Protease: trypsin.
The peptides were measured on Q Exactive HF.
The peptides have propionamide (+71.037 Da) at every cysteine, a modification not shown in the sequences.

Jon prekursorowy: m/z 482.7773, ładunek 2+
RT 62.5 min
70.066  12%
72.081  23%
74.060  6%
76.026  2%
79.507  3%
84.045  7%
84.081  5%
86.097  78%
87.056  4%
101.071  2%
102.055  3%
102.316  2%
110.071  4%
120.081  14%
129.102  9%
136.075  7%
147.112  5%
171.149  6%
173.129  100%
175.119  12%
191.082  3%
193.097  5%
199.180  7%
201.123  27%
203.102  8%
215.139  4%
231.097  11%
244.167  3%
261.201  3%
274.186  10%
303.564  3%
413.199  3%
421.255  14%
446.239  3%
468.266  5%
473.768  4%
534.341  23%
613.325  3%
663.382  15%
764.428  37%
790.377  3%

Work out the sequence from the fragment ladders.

For the precursor at m/z 482.7773 in charge state 2+, the neutral mass is 963.540 Da.

y ladder, read from the C-terminal end, beginning with water plus a proton (19.018):
y1 175.119: +156.101 = R
y2 274.186: +99.067 = V
y3 421.255: +147.069 = F
y4 534.341: +113.086 = L/I
y5 663.382: +129.041 = E
y6 764.428: +101.046 = T
Intact peptide (MH+) less the final y ion: 200.12 = possibly L/I + S, or T + V (order not shown)

These steps get as far as [gap 200.12]TELFVR, leaving the gaps open. I and L are not distinguished.

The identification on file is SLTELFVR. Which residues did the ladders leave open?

SL weighs 200.116, for the gap of 200.12.
Total: 963.539 Da calculated, 963.540 Da from the precursor.

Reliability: very strong
Peak identities: 72.081 -> imm V, 74.060 -> imm T, 84.045 -> imm E-18, 86.097 -> imm L/I, 102.055 -> imm E, 120.081 -> imm F, 173.129 -> a2, 175.119 -> y1, 201.123 -> b2, 203.102 -> internal-TE-28, 215.139 -> internal-LT, 231.097 -> internal-TE, 274.186 -> y2, 413.199 -> b4-18, 421.255 -> y3, 473.768 -> prec-18(2+), 534.341 -> y4, 663.382 -> y5, 764.428 -> y6